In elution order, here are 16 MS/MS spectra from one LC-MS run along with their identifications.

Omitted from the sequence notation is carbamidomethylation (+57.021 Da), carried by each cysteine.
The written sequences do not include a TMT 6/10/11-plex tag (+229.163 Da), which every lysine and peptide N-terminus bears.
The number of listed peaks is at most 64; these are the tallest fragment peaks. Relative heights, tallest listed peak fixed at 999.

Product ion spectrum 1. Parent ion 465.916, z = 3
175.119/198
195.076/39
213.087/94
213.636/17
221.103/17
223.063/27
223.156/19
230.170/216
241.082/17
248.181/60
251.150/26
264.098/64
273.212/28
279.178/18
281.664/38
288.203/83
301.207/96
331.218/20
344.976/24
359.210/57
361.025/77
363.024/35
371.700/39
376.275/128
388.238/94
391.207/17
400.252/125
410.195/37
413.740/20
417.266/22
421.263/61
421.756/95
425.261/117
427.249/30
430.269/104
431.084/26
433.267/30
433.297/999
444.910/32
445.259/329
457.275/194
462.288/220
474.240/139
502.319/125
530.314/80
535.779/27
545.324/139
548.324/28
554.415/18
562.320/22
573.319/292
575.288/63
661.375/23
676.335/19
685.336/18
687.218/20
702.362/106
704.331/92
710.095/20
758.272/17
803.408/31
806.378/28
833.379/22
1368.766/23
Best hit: ASGQEM(+15.99)NGK
Probability correct: 99%
Also possible: none close
PTMs: oxidation on M6
Theoretical neutral mass: 1394.7230 Da
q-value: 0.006
Explained peaks:
230.170: whole tag
273.212: a1
301.207: b1
376.275: y1
388.238: b2
417.266: a3
427.249: b3-H2O
433.297: y2
445.259: b3
530.314: y3-NH3
545.324: a4
573.319: b4
685.336: b5-NH3
702.362: b5
Probably co-isolated: EDTEEHHLR/3 at m/z 465.57, with y1 175.119, y2 288.203, y3 425.261, b2 474.240, y4 562.320, b3 575.288, b4 704.331

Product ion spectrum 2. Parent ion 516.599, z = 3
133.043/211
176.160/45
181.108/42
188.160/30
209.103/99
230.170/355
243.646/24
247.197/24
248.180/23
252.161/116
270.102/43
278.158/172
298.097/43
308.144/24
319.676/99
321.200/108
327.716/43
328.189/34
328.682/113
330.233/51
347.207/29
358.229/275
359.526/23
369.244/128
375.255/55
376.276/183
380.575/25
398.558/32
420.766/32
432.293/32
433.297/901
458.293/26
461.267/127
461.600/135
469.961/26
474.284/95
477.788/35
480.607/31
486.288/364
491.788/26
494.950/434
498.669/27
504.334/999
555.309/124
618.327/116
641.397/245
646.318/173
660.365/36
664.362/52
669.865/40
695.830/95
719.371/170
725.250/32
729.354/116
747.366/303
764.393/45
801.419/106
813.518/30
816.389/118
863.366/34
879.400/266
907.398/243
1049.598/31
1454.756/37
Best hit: QQCTCHAGK
Probability correct: 99%
Also possible: none close
PTMs: only the fixed ones
Theoretical neutral mass: 1546.7750 Da
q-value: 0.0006
Explained peaks:
133.043: imm. C(cam)
181.108: HA-CO internal
209.103: HA internal
230.170: whole tag
270.102: CH-CO internal
298.097: CH internal
321.200: y4 2+
330.233: a1
358.229: b1
376.276: y1
433.297: y2
458.293: a2
486.288: b2
504.334: y3
618.327: a3
641.397: y4
646.318: b3
719.371: a4
729.354: b4-H2O
747.366: b4
801.419: y5
879.400: a5
907.398: b5

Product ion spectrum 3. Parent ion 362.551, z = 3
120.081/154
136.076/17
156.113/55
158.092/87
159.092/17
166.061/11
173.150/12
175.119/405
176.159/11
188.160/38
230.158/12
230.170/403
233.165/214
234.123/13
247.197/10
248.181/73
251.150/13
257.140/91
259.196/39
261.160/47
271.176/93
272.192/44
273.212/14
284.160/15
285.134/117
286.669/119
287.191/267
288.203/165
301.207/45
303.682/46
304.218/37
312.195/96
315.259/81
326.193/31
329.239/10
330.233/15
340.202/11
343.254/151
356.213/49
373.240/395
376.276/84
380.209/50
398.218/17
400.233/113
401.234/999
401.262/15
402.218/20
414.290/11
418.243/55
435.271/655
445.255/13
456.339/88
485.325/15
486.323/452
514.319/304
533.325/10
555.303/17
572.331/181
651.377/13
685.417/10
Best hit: GNLHFIR
Probability correct: 99%
Also possible: none close
PTMs: only the fixed ones
Theoretical neutral mass: 1084.6345 Da
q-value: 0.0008
Explained peaks:
120.081: imm. F
158.092: y1-NH3
175.119: y1
230.170: whole tag
233.165: FI-CO internal
251.150: LH internal
257.140: HF-CO internal
259.196: a1
261.160: FI internal
271.176: y2-NH3
285.134: HF internal
286.669: y4 2+
287.191: b1
288.203: y2
326.193: b4 2+
373.240: a2
398.218: LHF internal
400.233: y6 2+
401.234: b2
418.243: y3-NH3
435.271: y3
486.323: a3
514.319: b3
555.303: y4-NH3
572.331: y4
651.377: b4
685.417: y5

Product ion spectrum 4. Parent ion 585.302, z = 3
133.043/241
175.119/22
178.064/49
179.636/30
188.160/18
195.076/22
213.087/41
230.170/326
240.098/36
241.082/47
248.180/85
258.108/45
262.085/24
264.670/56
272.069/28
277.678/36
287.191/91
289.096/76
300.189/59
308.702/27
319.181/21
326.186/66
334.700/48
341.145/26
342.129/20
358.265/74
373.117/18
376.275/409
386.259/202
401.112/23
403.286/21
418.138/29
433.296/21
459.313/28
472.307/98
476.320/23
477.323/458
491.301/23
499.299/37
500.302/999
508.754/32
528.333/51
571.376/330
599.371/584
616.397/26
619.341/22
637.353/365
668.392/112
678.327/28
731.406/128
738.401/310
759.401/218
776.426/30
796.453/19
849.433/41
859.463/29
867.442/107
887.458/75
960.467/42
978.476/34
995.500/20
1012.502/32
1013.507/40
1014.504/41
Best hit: GVNVCQETCTK
Probability correct: 99%
Also possible: none close
PTMs: only the fixed ones
Theoretical neutral mass: 1752.8904 Da
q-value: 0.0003
Explained peaks:
133.043: imm. C(cam)
230.170: whole tag
240.098: QE-H2O internal
258.108: QE internal
262.085: TC internal
287.191: b1
289.096: CQ internal
319.181: y3 2+
358.265: a2
376.275: y1
386.259: b2
418.138: CQE internal
459.313: y2-H2O
472.307: a3
477.323: y2
500.302: b3
571.376: a4
599.371: b4
619.341: y3-H2O
637.353: y3
731.406: a5
738.401: y4
759.401: b5
849.433: y5-H2O
859.463: a6
867.442: y5
887.458: b6
978.476: y6-NH3
995.500: y6

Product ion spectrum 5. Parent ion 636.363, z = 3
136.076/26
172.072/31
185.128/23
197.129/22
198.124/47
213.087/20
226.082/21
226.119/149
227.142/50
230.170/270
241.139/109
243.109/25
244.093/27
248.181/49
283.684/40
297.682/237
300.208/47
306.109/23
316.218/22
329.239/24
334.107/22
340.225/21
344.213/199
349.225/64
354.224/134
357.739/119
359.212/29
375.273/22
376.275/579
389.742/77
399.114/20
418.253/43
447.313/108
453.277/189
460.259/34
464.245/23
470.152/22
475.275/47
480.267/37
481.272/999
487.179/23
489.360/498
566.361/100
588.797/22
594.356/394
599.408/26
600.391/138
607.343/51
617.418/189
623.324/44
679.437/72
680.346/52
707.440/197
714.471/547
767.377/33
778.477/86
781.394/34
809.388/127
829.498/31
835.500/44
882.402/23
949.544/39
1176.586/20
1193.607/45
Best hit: NHILAGNEDPQLK
Probability correct: 99%
Also possible: none close
PTMs: only the fixed ones
Theoretical neutral mass: 1906.0678 Da
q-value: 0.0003
Explained peaks:
172.072: GN internal
185.128: LA internal
198.124: PQ-CO internal
213.087: DP internal
226.082: NE-H2O internal
226.119: PQ internal
230.170: whole tag
241.139: b2 2+
243.109: AGN internal
244.093: NE internal
297.682: b3 2+
316.218: a1
344.213: b1
349.225: y4-NH3 2+
354.224: b4 2+
357.739: y4 2+
376.275: y1
389.742: b5 2+
418.253: b6 2+
453.277: a2
464.245: b2-NH3
475.275: b7 2+
481.272: b2
489.360: y2
566.361: a3
588.797: b9-NH3 2+
594.356: b3
599.408: y3-H2O
600.391: y3-NH3
617.418: y3
707.440: b4
714.471: y4
778.477: b5
829.498: y5
835.500: b6
949.544: b7
1176.586: b9-NH3
1193.607: b9
Probably co-isolated: ETYGEM(+15.99)ADCCAK/3 at m/z 636.96, with y2 447.313, b2 460.259, y3 607.343, b3 623.324, b4 680.346, y4 767.377, b5 809.388, y5 882.402

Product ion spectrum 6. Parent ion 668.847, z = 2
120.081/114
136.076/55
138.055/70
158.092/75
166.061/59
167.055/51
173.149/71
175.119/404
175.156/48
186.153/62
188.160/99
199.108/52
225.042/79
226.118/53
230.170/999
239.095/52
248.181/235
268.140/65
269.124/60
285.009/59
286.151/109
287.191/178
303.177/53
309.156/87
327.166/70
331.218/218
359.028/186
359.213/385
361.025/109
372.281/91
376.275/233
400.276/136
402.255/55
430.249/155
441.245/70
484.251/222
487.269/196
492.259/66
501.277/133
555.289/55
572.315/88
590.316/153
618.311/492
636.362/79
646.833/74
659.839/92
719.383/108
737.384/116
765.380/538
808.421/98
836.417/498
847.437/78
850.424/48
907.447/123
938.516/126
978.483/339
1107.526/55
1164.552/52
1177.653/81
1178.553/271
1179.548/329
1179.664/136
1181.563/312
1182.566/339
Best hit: EAGMFAPTQR
Probability correct: 99%
Also possible: none close
PTMs: only the fixed ones
Theoretical neutral mass: 1335.6808 Da
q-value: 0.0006
Explained peaks:
120.081: imm. F
158.092: y1-NH3
175.119: y1
199.108: PT internal
230.170: whole tag
286.151: y2-NH3
303.177: y2
309.156: PTQ-H2O internal
327.166: PTQ internal
331.218: a1
359.213: b1
402.255: a2
430.249: b2
484.251: y4-NH3
487.269: b3
501.277: y4
555.289: y5-NH3
572.315: y5
590.316: a4
618.311: b4
659.839: precursor-H2O 2+
719.383: y6
737.384: a5
765.380: b5
808.421: a6
836.417: b6
850.424: y7
907.447: y8
978.483: y9

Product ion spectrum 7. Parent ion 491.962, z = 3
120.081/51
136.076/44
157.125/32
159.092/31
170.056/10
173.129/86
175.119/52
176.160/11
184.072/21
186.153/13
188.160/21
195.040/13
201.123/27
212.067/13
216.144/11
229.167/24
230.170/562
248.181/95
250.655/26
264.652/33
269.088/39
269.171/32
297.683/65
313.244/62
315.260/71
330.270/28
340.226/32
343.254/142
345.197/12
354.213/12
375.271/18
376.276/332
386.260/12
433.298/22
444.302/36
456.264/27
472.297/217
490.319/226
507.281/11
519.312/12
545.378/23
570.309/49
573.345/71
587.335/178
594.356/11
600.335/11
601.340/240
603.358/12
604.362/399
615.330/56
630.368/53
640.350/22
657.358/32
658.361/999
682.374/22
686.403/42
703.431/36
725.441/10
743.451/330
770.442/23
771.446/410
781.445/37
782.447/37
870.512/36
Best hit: LEEGLVNNK
Probability correct: 99%
Also possible: none close
PTMs: only the fixed ones
Theoretical neutral mass: 1472.8604 Da
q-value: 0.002
Explained peaks:
230.170: whole tag
315.260: a1
343.254: b1
376.276: y1
444.302: a2
472.297: b2
490.319: y2
573.345: a3
587.335: y3-NH3
601.340: b3
604.362: y3
630.368: a4
640.350: b4-H2O
658.361: b4
686.403: y4-NH3
703.431: y4
743.451: a5
771.446: b5
870.512: b6

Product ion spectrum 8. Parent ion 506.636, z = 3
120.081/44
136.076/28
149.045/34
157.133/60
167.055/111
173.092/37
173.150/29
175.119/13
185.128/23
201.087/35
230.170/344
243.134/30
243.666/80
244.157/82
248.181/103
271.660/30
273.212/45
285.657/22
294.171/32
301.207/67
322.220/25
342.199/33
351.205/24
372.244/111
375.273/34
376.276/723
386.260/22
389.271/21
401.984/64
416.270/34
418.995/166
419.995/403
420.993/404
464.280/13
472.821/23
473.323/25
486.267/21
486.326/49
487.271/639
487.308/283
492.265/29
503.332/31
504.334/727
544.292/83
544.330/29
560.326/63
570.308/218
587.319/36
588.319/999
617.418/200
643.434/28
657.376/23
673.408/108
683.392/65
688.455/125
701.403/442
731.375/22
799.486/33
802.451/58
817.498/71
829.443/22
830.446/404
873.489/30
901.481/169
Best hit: AADTIEALQK
Probability correct: 99%
Also possible: none close
PTMs: only the fixed ones
Theoretical neutral mass: 1516.8867 Da
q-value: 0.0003
Explained peaks:
157.133: AL-CO internal
173.092: EA-CO internal
185.128: AL internal
201.087: EA internal
230.170: whole tag
243.134: IE internal
244.157: y2-NH3 2+
273.212: a1
301.207: b1
372.244: b2
376.276: y1
486.326: y2-H2O
487.271: b3
487.308: y2-NH3
504.334: y2
560.326: a4
570.308: b4-H2O
588.319: b4
617.418: y3
673.408: a5
683.392: b5-H2O
688.455: y4
701.403: b5
799.486: y5-H2O
802.451: a6
817.498: y5
830.446: b6
873.489: a7
901.481: b7

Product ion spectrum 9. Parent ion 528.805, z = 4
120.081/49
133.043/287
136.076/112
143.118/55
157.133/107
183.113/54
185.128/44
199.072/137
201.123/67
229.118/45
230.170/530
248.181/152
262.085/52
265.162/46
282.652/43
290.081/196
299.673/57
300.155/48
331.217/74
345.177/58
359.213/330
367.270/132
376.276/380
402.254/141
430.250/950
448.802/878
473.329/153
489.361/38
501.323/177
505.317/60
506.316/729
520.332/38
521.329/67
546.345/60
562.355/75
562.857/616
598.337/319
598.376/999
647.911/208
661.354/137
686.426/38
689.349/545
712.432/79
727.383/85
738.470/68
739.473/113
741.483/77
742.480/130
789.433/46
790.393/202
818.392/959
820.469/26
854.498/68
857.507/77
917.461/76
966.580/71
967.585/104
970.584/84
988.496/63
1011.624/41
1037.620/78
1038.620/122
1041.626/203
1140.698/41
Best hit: EAVCEVALDYKK
Probability correct: 99%
Also possible: none close
PTMs: only the fixed ones
Theoretical neutral mass: 2111.1905 Da
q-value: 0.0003
Explained peaks:
133.043: imm. C(cam)
136.076: imm. Y
157.133: AL-CO internal
185.128: AL internal
201.123: EV-CO internal
229.118: EV internal
230.170: whole tag
262.085: CE-CO internal
290.081: CE internal
300.155: EVA internal
331.217: a1
359.213: b1
367.270: y2 2+
376.276: y1
402.254: a2
430.250: b2
448.802: y3 2+
501.323: a3
506.316: y4 2+
521.329: YK internal
562.857: y5 2+
598.376: y6 2+
647.911: y7 2+
661.354: a4
689.349: b4
712.432: y8 2+
790.393: a5
818.392: b5
917.461: b6
988.496: b7
1011.624: y4

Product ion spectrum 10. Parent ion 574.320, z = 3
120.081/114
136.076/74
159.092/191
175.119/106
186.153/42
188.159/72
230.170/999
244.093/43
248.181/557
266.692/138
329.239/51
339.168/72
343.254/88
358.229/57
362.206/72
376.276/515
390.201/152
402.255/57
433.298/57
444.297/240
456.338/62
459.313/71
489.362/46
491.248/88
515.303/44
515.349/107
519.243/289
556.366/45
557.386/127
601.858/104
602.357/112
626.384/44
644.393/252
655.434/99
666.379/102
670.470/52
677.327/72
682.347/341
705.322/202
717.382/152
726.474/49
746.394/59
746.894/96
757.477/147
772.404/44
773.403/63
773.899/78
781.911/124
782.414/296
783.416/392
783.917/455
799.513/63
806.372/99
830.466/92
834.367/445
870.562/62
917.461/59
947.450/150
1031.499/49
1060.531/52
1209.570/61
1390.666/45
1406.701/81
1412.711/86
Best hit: CEWELLERK
Probability correct: 99%
Also possible: none close
PTMs: only the fixed ones
Theoretical neutral mass: 1719.9384 Da
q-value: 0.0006
Explained peaks:
159.092: imm. W
230.170: whole tag
266.692: y2 2+
362.206: a1
376.276: y1
390.201: b1
444.297: y5 2+
491.248: a2
515.349: y2-NH3
519.243: b2
601.858: y7 2+
602.357: y7 2+ 13C
644.393: y3-NH3
666.379: y8 2+
677.327: a3
705.322: b3
757.477: y4-NH3
806.372: a4
834.367: b4
870.562: y5-NH3
947.450: b5
1060.531: b6

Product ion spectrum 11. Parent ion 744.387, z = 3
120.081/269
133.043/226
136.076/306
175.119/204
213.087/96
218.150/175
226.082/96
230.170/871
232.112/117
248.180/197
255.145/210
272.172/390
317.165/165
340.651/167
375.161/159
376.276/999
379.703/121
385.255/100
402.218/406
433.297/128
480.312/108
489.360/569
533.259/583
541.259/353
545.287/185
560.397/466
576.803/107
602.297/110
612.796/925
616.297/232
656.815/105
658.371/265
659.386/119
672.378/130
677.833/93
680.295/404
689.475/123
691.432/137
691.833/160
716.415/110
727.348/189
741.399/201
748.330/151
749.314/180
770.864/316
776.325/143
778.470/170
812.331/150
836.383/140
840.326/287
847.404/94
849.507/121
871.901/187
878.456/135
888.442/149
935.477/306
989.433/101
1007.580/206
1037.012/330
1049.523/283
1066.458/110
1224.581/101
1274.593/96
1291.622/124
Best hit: ENERFFGDSAASMAIK
Probability correct: 99%
Also possible: none close
PTMs: only the fixed ones
Theoretical neutral mass: 2230.1458 Da
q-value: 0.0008
Explained peaks:
120.081: imm. F
230.170: whole tag
376.276: y1
379.703: b4 2+
489.360: y2
560.397: y3
602.297: b3
612.796: b8 2+
691.432: y4
691.833: b10 2+
727.348: b11 2+
770.864: b12 2+
778.470: y5
836.383: b13 2+
849.507: y6
871.901: b14 2+
888.442: b5-NH3
1007.580: y8
1224.581: b8

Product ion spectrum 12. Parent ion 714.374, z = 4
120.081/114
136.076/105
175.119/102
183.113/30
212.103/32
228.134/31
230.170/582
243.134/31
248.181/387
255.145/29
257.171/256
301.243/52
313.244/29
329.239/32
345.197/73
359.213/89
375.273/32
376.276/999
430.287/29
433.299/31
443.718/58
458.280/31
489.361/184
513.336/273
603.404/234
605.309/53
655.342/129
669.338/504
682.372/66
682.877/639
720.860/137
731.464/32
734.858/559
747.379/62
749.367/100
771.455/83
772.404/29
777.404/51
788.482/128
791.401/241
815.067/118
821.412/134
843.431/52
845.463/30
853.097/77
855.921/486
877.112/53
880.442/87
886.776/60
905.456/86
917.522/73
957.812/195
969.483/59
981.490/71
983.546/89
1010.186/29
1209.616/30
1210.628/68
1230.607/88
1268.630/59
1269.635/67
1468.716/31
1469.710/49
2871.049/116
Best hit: EFRFEPSSQMIEVQEGQNLK
Probability correct: 99%
Also possible: none close
PTMs: only the fixed ones
Theoretical neutral mass: 2853.4737 Da
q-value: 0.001
Explained peaks:
120.081: imm. F
228.134: VQ internal
230.170: whole tag
243.134: IE internal
359.213: b1
376.276: y1
489.361: y2
603.404: y3
605.309: b8 2+
669.338: b9 2+
731.464: y4
734.858: b10 2+
771.455: y5-NH3
788.482: y5
791.401: b11 2+
855.921: b12 2+
905.456: b13 2+
917.522: y6
969.483: b14 2+
1209.616: b8
1468.716: b10
1469.710: b10 13C

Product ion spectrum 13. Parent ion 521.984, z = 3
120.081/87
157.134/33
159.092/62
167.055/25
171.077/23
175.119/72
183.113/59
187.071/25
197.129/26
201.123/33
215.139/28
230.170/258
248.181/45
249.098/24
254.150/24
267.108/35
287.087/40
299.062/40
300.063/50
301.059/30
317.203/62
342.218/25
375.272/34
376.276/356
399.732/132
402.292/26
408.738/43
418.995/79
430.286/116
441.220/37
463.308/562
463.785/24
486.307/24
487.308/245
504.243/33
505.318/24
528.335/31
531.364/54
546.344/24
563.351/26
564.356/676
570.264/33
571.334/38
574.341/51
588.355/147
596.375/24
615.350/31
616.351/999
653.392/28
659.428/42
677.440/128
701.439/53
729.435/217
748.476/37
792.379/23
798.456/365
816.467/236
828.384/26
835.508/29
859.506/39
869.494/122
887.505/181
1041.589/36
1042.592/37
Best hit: SLGEISALTSK
Probability correct: 99%
Also possible: none close
PTMs: only the fixed ones
Theoretical neutral mass: 1562.9285 Da
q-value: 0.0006
Explained peaks:
183.113: IS-H2O internal
187.071: GE internal
197.129: LT-H2O internal
201.123: IS internal
215.139: LT internal
230.170: whole tag
317.203: b1
376.276: y1
402.292: a2
430.286: b2
463.308: y2
487.308: b3
546.344: y3-H2O
564.356: y3
588.355: a4
616.351: b4
659.428: y4-H2O
677.440: y4
701.439: a5
729.435: b5
748.476: y5
798.456: b6-H2O
816.467: b6
835.508: y6
859.506: a7
869.494: b7-H2O
887.505: b7

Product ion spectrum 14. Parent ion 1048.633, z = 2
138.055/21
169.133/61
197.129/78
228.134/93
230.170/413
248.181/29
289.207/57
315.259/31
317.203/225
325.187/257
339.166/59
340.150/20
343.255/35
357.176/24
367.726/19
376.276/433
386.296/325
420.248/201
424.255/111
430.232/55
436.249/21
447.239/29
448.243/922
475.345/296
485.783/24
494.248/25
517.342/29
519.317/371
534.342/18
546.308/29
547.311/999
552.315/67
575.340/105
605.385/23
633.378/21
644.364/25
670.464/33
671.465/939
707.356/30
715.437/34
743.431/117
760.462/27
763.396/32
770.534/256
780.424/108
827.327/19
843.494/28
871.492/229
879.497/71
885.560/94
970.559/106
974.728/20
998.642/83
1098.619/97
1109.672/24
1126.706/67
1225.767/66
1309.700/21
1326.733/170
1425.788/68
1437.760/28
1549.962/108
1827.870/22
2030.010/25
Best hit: SMVPVQVQLDVPVVK
Probability correct: 99%
Also possible: none close
PTMs: only the fixed ones
Theoretical neutral mass: 2095.2481 Da
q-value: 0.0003
Explained peaks:
169.133: VP-CO internal
197.129: VP internal
228.134: VQ internal
230.170: whole tag
289.207: a1
317.203: b1
325.187: PVQ internal
357.176: QLD internal
376.276: y1
420.248: a2
424.255: VPVQ internal
430.232: b2-H2O
448.243: b2
475.345: y2
519.317: a3
547.311: b3
552.315: PVQVQ internal
644.364: b4
671.465: y4
715.437: a5
743.431: b5
770.534: y5
843.494: a6
871.492: b6
885.560: y6
970.559: b7
998.642: y7
1098.619: b8
1109.672: y8-NH3
1126.706: y8
1225.767: y9
1309.700: b10-NH3
1326.733: b10
1425.788: b11
1549.962: y12

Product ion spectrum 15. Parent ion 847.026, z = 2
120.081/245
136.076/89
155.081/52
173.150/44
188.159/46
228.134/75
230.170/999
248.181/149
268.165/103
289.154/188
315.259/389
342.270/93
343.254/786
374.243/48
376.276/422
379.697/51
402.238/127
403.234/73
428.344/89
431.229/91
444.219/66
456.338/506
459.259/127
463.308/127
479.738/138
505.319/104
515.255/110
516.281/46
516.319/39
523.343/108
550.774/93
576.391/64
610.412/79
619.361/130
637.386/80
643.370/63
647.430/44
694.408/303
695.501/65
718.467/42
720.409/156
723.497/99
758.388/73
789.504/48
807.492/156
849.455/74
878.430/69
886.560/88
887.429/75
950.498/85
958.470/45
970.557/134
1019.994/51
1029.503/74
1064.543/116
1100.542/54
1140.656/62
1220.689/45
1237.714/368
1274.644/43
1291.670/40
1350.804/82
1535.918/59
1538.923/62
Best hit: ILPGLYIGNFK
Probability correct: 99%
Also possible: none close
PTMs: only the fixed ones
Theoretical neutral mass: 1692.0380 Da
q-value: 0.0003
Explained peaks:
120.081: imm. F
136.076: imm. Y
155.081: PG internal
230.170: whole tag
268.165: LPG internal
315.259: a1
343.254: b1
376.276: y1
428.344: a2
431.229: PGLY internal
456.338: b2
523.343: y2
610.412: b4
619.361: y9 2+
637.386: y3
694.408: y4
695.501: a5
723.497: b5
807.492: y5
886.560: b6
970.557: y6
1140.656: y8
1220.689: y9-NH3
1237.714: y9
1350.804: y10

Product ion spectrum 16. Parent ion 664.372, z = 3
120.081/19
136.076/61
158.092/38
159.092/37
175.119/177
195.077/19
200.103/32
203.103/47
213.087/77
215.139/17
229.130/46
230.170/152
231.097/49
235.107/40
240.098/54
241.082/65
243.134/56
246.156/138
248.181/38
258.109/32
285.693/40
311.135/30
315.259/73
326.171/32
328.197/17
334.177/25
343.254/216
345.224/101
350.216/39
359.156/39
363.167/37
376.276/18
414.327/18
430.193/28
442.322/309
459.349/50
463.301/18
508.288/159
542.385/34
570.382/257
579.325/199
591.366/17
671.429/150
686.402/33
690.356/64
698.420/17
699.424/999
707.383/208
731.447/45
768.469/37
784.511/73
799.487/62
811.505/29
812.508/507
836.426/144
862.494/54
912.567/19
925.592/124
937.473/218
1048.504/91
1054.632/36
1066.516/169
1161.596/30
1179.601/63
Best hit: IVQELLETEQAYVAR
Probability correct: 99%
Also possible: none close
PTMs: only the fixed ones
Theoretical neutral mass: 1990.0938 Da
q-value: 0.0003
Explained peaks:
136.076: imm. Y
158.092: y1-NH3
175.119: y1
200.103: QA internal
203.103: ET-CO internal
213.087: ET-H2O internal
215.139: EL-CO internal
229.130: y2-NH3
230.170: whole tag
231.097: ET internal
235.107: AY internal
240.098: QE-H2O internal
243.134: EL internal
246.156: y2
258.109: QE internal
315.259: a1
328.197: y3-NH3
334.177: AYV internal
343.254: b1
345.224: y3
359.156: TEQ internal
363.167: QAY internal
414.327: a2
430.193: TEQA internal
442.322: b2
508.288: y4
542.385: a3
570.382: b3
579.325: y5
671.429: a4
690.356: y6-NH3
699.424: b4
707.383: y6
784.511: a5
812.508: b5
836.426: y7
925.592: b6
937.473: y8
1048.504: y9-H2O
1054.632: b7
1066.516: y9
1161.596: y10-H2O
1179.601: y10

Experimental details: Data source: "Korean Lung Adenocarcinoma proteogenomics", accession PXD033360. The origin of the sample is Homo sapiens. Experimental condition: material: lung tissue; clinical group: never-smoker lung adenocarcinoma without EGFR or ALK alteration; extract: tryptic peptides, high-pH reversed-phase fraction, global proteome; fraction: 10. Proteins were cut into peptides with trypsin. Spectra from Q Exactive, fragmentation method HCD.